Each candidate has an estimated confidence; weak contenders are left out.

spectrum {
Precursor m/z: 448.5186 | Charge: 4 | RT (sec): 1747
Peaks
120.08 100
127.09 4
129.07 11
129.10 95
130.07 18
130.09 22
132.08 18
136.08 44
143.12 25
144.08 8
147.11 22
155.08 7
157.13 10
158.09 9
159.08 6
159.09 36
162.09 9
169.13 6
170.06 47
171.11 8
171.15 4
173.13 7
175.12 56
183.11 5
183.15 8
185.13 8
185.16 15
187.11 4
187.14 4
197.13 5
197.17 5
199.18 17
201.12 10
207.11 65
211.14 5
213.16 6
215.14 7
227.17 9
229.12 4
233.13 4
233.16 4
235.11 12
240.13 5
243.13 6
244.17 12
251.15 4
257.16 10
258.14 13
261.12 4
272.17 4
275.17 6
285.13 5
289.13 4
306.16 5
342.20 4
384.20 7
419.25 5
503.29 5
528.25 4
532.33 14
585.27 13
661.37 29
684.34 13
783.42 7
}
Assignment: AGAIKLEVILVVGHTDR [90%]
Modified residues: none; Elemental formula: C80H139N23O23; Theoretical neutral mass: 1790.0414 Da; Precursor error: +2.2 ppm; Matched intensity: 12%; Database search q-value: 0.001
Marked peaks: 129.07 -> b2 | 158.09 -> y1-NH3 | 175.12 -> y1 | 528.25 -> y4 | 585.27 -> y5 | 684.34 -> y6 | 783.42 -> y7

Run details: Freeze-dried biomass EPS extracted in 0.1 M NaOH at 80 °C, dialysed; bead beating in B-PER/TEAB, acetone precipitation, DTT/IAA, trypsin, Oasis HLB cleanup; label-free DDA shotgun proteomics on EASY nLC 1200 with Q Exactive Plus. The sample: organism: polyphosphate accumulating organism enrichment (Ca. Accumulibacter, Dechloromonas); material: extracellular polymeric substances of enrichment biomass; treatment: 13C-acetate labelling; medium: mineral medium with acetate and yeast extract; setting: anaerobic-aerobic sequencing batch reactor, end of aerobic phase; extract: alkaline EPS extraction (0.1 M NaOH, 80 °C). The protease used was trypsin. MS/MS fragmentation: HCD.